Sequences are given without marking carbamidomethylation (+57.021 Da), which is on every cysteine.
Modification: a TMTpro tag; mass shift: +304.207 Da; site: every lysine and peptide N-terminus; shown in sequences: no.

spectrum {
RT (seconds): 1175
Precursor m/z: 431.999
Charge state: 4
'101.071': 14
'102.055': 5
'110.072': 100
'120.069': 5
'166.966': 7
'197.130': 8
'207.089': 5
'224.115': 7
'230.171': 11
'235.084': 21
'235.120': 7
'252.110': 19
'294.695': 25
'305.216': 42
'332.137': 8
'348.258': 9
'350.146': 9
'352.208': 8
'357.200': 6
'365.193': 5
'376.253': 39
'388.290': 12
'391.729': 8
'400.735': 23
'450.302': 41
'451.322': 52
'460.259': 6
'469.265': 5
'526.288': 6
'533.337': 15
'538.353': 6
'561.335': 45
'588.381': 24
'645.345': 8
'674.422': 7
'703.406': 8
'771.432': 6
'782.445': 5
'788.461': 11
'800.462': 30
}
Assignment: AGQINHPDHK, confident
Modified residues: only the fixed ones
Molecular formula: C63[13C]14H123N19[15N]4O21
Intensity explained: 79%
Cleavages seen: 8 of 9
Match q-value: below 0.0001
From protein: N-terminal kinase-like protein (Scyl1, Q9EQC5)
Position in protein: 674-683
Taxon: Mus musculus
Precursor neutral mass: 1723.967 Da
Order not shown by the fragments: G2-Q3
Marked peaks: y1 +K = 451.322 | y2 +H = 588.381 | y2++ = 294.695 | y3 +D = 703.406 | y3++ = 352.208 | y4 +P = 800.462 | y4++ = 400.735 | y5++ +H = 469.265 | y6++ +N = 526.288 | b1 +A = 376.253 | b3 +GQ = 561.335 | b4 +I = 674.422 | b5 +N = 788.461 | y4-H2O = 782.445 | y4-H2O++ = 391.729 | y5-H2O++ = 460.259 | b5-NH3 = 771.432 | a1 = 348.258 | a3 = 533.337 | internal NH-CO = 224.115 | internal HP = 235.120 | internal NH = 252.110 | internal HPD = 350.146 | internal INH = 365.193 | imm. Q = 101.071 | imm. H = 110.072 | tag ion = 305.216

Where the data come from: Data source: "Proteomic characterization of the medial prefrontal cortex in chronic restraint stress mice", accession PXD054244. The biological source of the sample is Mus musculus. Sample conditions: material: medial prefrontal cortex. Digestion: trypsin. Source instrument: Orbitrap Fusion Lumos.